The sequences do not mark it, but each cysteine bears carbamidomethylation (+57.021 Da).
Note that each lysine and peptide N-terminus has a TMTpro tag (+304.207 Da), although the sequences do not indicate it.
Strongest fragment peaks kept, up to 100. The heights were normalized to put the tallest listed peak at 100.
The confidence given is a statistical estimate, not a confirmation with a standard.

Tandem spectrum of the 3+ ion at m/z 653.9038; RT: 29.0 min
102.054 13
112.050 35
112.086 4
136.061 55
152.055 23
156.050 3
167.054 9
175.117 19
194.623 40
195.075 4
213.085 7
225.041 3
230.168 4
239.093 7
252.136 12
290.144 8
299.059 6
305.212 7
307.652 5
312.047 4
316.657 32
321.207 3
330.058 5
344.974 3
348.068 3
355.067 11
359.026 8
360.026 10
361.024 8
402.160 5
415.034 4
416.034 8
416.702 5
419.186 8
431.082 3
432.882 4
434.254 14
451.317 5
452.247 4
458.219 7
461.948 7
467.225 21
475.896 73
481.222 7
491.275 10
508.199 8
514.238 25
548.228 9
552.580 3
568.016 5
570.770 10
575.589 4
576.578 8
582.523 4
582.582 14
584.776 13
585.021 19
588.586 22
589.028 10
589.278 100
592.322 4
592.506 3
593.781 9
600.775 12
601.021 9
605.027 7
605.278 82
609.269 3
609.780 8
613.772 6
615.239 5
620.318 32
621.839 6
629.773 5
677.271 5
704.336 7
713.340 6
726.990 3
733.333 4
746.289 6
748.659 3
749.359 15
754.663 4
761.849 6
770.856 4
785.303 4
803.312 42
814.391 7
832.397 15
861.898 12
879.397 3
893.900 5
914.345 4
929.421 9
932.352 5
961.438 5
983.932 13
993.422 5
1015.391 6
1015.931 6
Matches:
1. EGEET(+79.97)EGS(+79.97)EEEDR 0.99
Precursor error: -4.9 ppm | Intensity explained: 19% | Order not shown by the fragments: T5-S8
Assignments:
102.05 immonium E
112.09 immonium R-NH3
175.12 y1
290.14 y2
305.21 whole tag
402.16 y3-NH3
419.19 y3
434.25 b1
491.28 b2
548.23 y4
592.32 a3
620.32 b3
677.27 y5
746.29 y6-H3PO4
749.36 b4
803.31 y7-H3PO4
832.40 b5-H3PO4
932.35 y8-H3PO4
961.44 b6-H3PO4

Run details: Phosphoproteomics runs (pSer/pThr/pTyr) of TMT-labelled multiplexed samples, acquired in several TMT batches, each fractionated before LC-MS. Experimental condition: fraction: 1. The digest was prepared with trypsin. These are HCD spectra.